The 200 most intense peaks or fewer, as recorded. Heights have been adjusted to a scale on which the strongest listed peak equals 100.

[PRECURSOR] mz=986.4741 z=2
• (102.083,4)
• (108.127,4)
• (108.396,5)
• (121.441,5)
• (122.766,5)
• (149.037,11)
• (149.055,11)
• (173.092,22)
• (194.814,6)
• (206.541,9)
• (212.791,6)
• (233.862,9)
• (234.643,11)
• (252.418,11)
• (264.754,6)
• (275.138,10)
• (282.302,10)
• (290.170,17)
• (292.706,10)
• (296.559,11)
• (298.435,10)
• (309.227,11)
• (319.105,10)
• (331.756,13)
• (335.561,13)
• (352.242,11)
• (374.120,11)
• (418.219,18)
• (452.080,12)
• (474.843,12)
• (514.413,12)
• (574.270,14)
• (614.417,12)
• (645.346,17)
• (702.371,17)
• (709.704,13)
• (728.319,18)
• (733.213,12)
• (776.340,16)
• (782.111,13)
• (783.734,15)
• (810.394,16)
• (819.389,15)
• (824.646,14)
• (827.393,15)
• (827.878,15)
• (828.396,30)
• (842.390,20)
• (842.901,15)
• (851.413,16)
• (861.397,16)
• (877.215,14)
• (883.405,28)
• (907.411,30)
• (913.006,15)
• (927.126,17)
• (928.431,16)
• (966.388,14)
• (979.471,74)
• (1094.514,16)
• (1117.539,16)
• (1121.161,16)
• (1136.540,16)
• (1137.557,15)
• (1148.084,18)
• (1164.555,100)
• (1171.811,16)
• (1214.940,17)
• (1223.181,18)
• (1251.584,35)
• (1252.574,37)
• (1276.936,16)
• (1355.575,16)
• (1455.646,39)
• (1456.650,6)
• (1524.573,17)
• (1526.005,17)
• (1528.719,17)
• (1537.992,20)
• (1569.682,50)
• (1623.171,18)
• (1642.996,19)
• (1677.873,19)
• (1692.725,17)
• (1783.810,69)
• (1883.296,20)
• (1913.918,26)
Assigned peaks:
  290.17 y3
  319.11 int GM[Oxidation]GG
  418.22 b3
  574.27 b13-NH3^2
  645.35 b6
  702.37 b7
  728.32 b16^2
  776.34 b18-H2O^2
  883.41 b20-H2O^2
  979.47 b10
  1164.56 b13
  1251.58 b14
  1252.57 y15-H2O
  1455.65 b16
  1456.65 b16 isotope
  1569.68 b18
  1783.81 b20
Call: NFRGGLGGGYGGASGM[Oxidation]GGITAV [highly likely]
Modified residues: oxidation on M16 | Molecular formula: C83H130N26O28S | Theoretical neutral mass: 1970.9269 Da | Precursor mass error: +3.4 ppm | Backbone bonds with an ion: 10 of 21 | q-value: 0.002 | Taxon: Homo sapiens

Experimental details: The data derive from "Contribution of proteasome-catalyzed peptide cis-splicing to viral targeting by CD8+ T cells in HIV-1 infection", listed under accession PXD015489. The sample was prepared from Homo sapiens. Note that the peptides were measured with no protease digestion. Spectra from Orbitrap Fusion Lumos.